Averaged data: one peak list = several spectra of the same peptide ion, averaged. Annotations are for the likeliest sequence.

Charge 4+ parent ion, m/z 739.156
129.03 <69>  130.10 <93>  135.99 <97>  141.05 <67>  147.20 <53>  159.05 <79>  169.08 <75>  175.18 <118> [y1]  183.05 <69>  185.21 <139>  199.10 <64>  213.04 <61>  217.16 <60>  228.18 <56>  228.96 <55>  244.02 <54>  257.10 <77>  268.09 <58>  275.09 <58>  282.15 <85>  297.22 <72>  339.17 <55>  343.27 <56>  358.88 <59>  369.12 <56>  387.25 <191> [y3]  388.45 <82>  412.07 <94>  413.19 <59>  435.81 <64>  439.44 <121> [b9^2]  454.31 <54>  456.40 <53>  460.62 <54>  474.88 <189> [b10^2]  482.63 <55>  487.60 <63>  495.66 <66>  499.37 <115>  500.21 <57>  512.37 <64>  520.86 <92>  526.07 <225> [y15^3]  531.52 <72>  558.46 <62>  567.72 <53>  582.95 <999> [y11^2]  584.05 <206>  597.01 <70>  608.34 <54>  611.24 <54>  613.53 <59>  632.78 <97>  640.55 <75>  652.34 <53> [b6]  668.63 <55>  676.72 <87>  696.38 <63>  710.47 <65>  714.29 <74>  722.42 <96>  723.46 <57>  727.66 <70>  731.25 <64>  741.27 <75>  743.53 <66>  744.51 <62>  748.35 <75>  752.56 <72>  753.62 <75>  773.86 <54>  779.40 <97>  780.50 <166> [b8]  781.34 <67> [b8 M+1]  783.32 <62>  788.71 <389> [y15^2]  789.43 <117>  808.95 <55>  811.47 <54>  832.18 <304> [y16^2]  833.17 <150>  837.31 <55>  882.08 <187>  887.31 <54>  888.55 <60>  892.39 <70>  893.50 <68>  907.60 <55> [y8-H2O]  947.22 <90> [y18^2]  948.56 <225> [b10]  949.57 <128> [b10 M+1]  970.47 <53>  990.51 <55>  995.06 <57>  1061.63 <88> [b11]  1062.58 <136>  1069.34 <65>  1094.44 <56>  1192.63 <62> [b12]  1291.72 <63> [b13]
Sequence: GDRLPLGAPALMVSPQADPAAAVRPDLVR, probable
Molecular formula: C129H217N39O38S
Calculated mass: 2952.5967 Da
Bond coverage: 11 of 28
Organism: Zea mays
Order taken from the database: G1-L6, G7-A8, P15-D18, P19-D26, L27-V28

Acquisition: Species of origin: Zea mays. Fragment ions were generated by HCD. Low-resolution MS/MS; allow 0.5 m/z on fragment masses.